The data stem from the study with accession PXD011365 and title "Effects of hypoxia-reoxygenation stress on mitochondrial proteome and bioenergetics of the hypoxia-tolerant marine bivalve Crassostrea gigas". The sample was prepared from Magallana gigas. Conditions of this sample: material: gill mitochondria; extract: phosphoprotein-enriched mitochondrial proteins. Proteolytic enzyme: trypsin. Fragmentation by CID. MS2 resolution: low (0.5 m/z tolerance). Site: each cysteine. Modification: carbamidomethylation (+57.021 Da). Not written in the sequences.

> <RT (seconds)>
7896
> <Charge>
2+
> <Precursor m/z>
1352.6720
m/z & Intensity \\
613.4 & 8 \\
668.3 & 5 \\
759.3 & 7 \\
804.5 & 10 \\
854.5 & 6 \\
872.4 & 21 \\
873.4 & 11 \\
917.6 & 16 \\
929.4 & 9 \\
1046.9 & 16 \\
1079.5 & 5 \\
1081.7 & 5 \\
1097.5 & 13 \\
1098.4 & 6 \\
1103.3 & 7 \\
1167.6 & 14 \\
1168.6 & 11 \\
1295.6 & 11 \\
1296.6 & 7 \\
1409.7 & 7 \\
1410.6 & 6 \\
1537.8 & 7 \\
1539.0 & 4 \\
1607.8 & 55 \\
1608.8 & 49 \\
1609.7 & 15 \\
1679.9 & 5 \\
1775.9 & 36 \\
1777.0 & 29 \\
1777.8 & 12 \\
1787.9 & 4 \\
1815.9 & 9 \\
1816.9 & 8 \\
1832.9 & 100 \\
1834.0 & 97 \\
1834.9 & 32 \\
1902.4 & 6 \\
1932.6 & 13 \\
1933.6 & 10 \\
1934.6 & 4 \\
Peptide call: LADEAICVGPAPTNQSYLNMDAILK
Estimated confidence: 90%
Alternative assignments: n/a
Modified residues: only the fixed ones; Elemental formula: C117H190N30O39S2; Theoretical neutral mass: 2703.3248 Da; Precursor mass error: +1.7 ppm; Explained intensity: 80%; Bonds covered: 8 of 24; Measured neutral mass: 2703.329 Da
Peak assignments: y17 = 1832.9 | y17 iso1 = 1834.0 | y14 = 1607.8 | y14 iso1 = 1608.8 | y16 = 1775.9 | y16 iso1 = 1777.0 | b8 = 872.4 | y19++ = 1046.9 | y8 = 917.6 | y10 = 1167.6 | b11 = 1097.5 | y11 or b13 = 1295.6 | y10 iso1 = 1168.6 | b8 iso1 = 873.4 | y7 = 804.5 | y17-NH3 = 1815.9 | b9 = 929.4 | y17-NH3 iso1 = 1816.9 | b6 = 613.4 | y20++ = 1103.3 | b15 = 1537.8 | b11 iso1 = 1098.4 | b8-H2O = 854.5 | b11-H2O = 1079.5 | b17 = 1787.9